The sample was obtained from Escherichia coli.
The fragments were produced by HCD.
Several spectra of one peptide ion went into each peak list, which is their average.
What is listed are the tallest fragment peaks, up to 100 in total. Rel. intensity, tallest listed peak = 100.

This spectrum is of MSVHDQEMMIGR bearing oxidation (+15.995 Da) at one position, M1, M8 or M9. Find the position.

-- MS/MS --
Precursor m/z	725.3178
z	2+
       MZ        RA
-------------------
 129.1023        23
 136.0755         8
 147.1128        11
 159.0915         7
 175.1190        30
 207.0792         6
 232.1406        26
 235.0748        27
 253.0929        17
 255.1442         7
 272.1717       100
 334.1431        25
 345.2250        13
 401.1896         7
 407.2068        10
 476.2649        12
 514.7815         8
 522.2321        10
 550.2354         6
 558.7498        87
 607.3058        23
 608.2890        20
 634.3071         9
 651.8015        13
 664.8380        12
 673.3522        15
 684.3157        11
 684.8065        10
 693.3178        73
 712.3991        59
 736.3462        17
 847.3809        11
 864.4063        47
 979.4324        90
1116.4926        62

site: M1 | peptide: M[Oxidation]SVHDQEMMIGR. y(9)^2+ at 558.7498, y(8) at 979.4324 and y(9) at 1116.4926 can be matched with the modification on M1, but not with it on M8. For y(9)^2+ at 558.7498, y(8) at 979.4324 and y(9) at 1116.4926, M1 gives a match and placement on M9 gives none.

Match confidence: 0.99
Peak annotations: 175.1190 y(1) +R | 232.1406 y(2) +G | 345.2250 y(3) +I | 476.2649 y(4) +M | 607.3058 y(5) +M | 736.3462 y(6) +E | 864.4063 y(7) +Q | 979.4324 y(8) +D | 1116.4926 y(9) +H | 558.7498 y(9)^2+ | 608.2890 y(10)^2+ +V | 651.8015 y(11)^2+ +S | 235.0748 b(2) +M[Oxidation]S | 334.1431 b(3) +V | 847.3809 y(7)-17 | 550.2354 y(9)-17^2+ | 407.2068 b(4)-64 | 522.2321 b(5)-64 | 207.0792 a(2) | 693.3178 precursor-64^2+ | 253.0929 internal HD